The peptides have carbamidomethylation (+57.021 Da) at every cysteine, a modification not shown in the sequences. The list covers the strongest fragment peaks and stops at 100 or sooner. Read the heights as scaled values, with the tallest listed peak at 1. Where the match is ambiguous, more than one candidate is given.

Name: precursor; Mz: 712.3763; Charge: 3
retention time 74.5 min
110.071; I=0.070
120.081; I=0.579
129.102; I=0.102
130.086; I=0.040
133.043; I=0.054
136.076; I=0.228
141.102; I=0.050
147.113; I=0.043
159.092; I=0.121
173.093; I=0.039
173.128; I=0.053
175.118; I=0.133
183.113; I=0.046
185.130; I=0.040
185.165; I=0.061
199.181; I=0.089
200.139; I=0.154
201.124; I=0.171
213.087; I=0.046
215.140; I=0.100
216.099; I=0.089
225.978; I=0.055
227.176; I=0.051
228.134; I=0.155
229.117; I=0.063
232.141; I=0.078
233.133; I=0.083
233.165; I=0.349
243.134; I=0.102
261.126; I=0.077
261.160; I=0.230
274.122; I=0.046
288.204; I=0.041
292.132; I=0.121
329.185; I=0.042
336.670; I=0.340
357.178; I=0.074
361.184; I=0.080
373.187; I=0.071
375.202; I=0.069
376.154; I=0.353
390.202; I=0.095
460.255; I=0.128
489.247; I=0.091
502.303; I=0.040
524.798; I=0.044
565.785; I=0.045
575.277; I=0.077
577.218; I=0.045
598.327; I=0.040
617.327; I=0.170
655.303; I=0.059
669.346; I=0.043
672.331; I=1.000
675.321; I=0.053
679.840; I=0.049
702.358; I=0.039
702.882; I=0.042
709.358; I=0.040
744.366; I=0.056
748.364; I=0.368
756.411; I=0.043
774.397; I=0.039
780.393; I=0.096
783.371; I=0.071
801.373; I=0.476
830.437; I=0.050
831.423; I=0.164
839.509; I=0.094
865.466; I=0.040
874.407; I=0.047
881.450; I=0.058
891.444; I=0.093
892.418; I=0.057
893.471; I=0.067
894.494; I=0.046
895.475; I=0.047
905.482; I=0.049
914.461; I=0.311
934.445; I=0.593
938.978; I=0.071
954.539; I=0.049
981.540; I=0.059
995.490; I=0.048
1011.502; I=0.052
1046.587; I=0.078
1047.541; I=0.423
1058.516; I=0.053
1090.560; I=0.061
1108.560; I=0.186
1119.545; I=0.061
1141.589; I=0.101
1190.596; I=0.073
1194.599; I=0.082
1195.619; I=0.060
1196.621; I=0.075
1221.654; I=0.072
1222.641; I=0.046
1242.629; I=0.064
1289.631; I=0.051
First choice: FLEVQYITGGLIEPDVEGR, 90%
Calculated mass: 2134.0946 Da
Backbone bonds with an ion: 15 of 18
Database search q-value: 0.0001
Residues whose order the peaks leave open: F1-L2, V4-Q5
Ions assigned:
120.081 F immonium
136.076 Y immonium
175.118 y1
199.181 LI-CO internal
200.139 VQ-CO internal
213.087 PD internal
215.140 IT internal
216.099 TGG internal
227.176 LI internal
228.134 VQ internal
232.141 y2
233.165 a2
243.134 LE internal
261.160 b2
329.185 ITGG internal
336.670 y6^2+
357.178 EVQ internal
361.184 y3
390.202 b3
460.255 y4
575.277 y5
617.327 b5
655.303 y6-NH3
669.346 y13-H2O^2+
672.331 y6
780.393 b6
783.371 y7-H2O
801.373 y7
893.471 b7
914.461 y8
1090.560 b10-H2O
1108.560 b10
1141.589 y11
1221.654 b11
1242.629 y12
Apparently also in the isolation window: DLM[Oxidation]LWMDDVIR (2+), giving b2 229.117, y2 288.204, b3 376.154, b5 675.321, y6 748.364, y7 934.445

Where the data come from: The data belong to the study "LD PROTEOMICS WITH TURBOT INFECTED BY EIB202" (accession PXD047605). Material from Scophthalmus maximus was analysed. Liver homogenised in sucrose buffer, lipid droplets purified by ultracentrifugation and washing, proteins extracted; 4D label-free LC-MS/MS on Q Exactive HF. Sample conditions: material: liver lipid droplets; time: 48 hours post-injection; treatment: PBS injection (control). Digestion of the proteins employed trypsin. Instrument = Q Exactive HF; fragmentation = HCD.